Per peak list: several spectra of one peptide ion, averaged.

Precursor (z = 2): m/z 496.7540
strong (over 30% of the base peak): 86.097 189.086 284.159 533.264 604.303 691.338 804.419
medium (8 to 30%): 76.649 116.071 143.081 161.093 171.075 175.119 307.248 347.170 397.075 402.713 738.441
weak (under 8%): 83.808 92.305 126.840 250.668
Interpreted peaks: y1+ +R 175.12; y3+ +GD 347.17; y5+ +SV 533.26; y6+ +A 604.30; y7+ +S 691.34; y8+ +L 804.42; y8++ 402.71; b2+ +ST 189.09; b2-H2O+ 171.08; b3-H2O+ 284.16; a2+ 161.09; imm(L/I) 86.10
Sequence: STLSASVGDR [0.99]
Modified residues: none
Elemental formula: C39H69N13O17
Monoisotopic mass: 991.4934 Da
Intensity explained: 85%
Backbone bonds with an ion: 6 of 9
Stretches of unproven order: S1-T2, S6-V7, G8-D9

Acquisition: Note that fragmentation was by HCD.